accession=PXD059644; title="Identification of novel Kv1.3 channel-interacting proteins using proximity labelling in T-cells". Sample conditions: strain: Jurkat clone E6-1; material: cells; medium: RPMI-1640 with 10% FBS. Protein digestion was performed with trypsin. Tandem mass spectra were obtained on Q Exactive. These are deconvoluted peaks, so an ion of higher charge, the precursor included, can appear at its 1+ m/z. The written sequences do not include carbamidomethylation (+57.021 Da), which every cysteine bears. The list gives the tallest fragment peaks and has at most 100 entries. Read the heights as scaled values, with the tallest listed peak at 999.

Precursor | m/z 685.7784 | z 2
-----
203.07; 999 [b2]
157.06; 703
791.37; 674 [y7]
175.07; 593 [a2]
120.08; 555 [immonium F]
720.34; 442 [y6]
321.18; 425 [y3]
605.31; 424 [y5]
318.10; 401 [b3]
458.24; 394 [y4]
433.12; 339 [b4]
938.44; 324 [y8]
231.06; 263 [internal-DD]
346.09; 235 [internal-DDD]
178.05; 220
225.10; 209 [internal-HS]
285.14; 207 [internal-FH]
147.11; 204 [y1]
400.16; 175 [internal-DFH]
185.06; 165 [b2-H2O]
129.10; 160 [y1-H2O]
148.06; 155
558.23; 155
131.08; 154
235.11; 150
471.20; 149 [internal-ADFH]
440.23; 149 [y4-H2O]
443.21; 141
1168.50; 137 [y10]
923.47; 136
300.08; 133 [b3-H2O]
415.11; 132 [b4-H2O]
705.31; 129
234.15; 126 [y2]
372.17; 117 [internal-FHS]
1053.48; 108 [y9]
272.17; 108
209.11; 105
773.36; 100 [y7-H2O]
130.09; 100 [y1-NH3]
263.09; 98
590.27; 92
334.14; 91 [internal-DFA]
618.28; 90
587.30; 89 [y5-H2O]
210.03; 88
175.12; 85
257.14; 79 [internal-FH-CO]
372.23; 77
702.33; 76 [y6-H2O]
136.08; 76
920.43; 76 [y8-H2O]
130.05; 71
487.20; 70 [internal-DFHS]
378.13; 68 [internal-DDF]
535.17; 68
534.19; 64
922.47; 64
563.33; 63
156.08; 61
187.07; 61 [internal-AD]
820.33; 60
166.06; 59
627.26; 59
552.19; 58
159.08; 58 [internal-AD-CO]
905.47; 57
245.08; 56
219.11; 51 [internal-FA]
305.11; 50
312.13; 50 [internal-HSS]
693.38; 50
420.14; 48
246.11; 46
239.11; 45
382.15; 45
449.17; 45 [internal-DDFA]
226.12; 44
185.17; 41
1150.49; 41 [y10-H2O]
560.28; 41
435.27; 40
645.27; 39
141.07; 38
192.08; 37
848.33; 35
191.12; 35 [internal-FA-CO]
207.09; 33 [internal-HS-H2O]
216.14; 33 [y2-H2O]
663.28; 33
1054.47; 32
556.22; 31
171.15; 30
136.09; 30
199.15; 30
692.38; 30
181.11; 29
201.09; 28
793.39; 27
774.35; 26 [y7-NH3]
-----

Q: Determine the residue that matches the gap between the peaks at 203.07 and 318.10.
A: The gap comes to 115.03. The residue that fits is aspartate (D), residue mass 115.03.

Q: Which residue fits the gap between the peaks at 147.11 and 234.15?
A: With a residue mass of 87.03, serine (S) matches the gap of 87.04.

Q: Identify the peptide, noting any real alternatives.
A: SDDDFADFHSSK (confidence 99%)

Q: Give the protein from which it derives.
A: Synergin gamma (SYNRG, Q9UMZ2), residues 772 to 783.